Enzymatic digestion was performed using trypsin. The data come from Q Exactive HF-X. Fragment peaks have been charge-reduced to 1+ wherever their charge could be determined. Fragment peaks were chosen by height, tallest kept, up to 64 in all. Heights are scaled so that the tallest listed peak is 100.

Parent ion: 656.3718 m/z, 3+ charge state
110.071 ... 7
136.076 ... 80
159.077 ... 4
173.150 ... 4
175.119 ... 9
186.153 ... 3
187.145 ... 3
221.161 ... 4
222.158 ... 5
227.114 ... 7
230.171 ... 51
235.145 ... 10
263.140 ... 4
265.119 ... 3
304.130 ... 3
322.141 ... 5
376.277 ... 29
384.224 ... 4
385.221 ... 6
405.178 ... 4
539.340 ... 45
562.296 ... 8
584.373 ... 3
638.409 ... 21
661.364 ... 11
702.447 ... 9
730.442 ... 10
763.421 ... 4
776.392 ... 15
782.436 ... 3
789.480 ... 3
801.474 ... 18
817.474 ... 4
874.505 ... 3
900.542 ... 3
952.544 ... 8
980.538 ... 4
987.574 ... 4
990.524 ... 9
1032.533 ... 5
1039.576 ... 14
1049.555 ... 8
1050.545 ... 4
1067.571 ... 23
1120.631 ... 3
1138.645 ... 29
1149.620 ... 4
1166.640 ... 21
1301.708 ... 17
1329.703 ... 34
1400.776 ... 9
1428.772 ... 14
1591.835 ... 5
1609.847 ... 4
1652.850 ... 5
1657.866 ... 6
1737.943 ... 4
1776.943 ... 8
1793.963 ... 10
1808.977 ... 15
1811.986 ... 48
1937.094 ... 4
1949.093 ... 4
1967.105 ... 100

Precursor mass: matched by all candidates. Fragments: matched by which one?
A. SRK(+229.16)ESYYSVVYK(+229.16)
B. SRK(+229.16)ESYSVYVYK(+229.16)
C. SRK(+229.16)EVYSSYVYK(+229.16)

Chosen: B (SRK(+229.16)ESYSVYVYK(+229.16)).

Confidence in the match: 99%
Fragment matches: 136.076 [Imm-Y], 227.114 [b2-NH3], 230.171 [tag ion], 235.145 [internal-VY-CO], 263.140 [internal-VY], 376.277 [y1], 539.340 [y2], 584.373 [b3-NH3], 638.409 [y3], 702.447 [a4], 730.442 [b4], 789.480 [a5], 801.474 [y4], 817.474 [b5], 900.542 [y5], 952.544 [a6], 980.538 [b6], 987.574 [y6], 1039.576 [a7], 1049.555 [b7-H2O], 1050.545 [b7-NH3], 1067.571 [b7], 1138.645 [a8], 1149.620 [b8-NH3], 1166.640 [b8], 1301.708 [a9], 1329.703 [b9], 1400.776 [a10], 1428.772 [b10], 1591.835 [b11], 1967.105 [prec]